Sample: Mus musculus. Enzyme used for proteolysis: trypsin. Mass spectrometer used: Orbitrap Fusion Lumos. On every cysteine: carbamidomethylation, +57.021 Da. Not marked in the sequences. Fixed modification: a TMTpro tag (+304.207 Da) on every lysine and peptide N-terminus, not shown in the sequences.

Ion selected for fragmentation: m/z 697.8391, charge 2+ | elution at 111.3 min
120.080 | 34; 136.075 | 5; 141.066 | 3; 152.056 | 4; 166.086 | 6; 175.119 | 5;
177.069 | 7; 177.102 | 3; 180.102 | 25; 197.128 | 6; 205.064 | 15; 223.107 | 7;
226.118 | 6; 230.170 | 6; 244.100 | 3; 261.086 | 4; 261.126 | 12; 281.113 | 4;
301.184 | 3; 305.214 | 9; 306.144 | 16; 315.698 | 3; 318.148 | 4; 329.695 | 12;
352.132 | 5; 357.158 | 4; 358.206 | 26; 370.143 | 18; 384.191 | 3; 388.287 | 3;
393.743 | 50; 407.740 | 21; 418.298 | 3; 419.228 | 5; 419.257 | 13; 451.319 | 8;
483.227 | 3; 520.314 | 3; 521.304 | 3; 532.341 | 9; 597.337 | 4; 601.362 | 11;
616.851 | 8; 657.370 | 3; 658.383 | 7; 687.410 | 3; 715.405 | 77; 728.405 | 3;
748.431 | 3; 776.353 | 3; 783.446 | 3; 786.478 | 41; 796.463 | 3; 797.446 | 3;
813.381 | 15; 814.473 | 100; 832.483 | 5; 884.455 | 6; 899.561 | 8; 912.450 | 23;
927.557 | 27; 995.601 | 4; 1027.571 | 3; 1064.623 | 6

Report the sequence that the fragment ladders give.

Charge 2+ and m/z 697.8391 put the neutral mass of the precursor at 1393.664 Da.

y series (read from the C-terminus; start 19.018, water plus a proton):
y1 166.086: +147.068 = F
y2 223.107: +57.021 = G
y3 370.143: +147.036 = M(+15.99)
y4 483.227: +113.084 = L/I
From the final y ion to the whole peptide (MH+): 911.44 = unidentified residues

Here is the b series, read from the N-terminus and starting from a proton (1.007):
b1 419.257: +418.250 = N with the terminal +304.21
b2 532.341: +113.084 = L/I
b 813.381: +281.040 = unidentified residues
b 912.450: +99.069 = V

That gives NL[gap 281.040]VLM[Oxidation]GF; these steps do not settle the rest. L is written for L/I.

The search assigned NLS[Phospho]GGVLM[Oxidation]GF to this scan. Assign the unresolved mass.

S[Phospho]GG weighs 281.041, for the gap of 281.040.
Its calculated mass is 1393.664 Da, and the precursor gives 1393.664.

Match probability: 99%
Annotation: 166.086 [y1] | 223.107 [y2] | 370.143 [y3] | 483.227 [y4] | 419.257 [b1] | 532.341 [b2] | 813.381 [b5] | 912.450 [b6] | 306.144 [y3-CH4SO] | 352.132 [y3-H2O] | 419.228 [y4-CH4SO] | 601.362 [b3-H3PO4] | 658.383 [b4-H3PO4] | 715.405 [b5-H3PO4] | 814.473 [b6-H3PO4] | 927.557 [b7-H3PO4] | 884.455 [a6] | 177.069 [internal M[Oxidation]G-CO] | 205.064 [internal M[Oxidation]G] | 261.126 [internal LM[Oxidation]] | 318.148 [internal LM[Oxidation]G] | 120.080 [immonium F] | 305.214 [whole tag]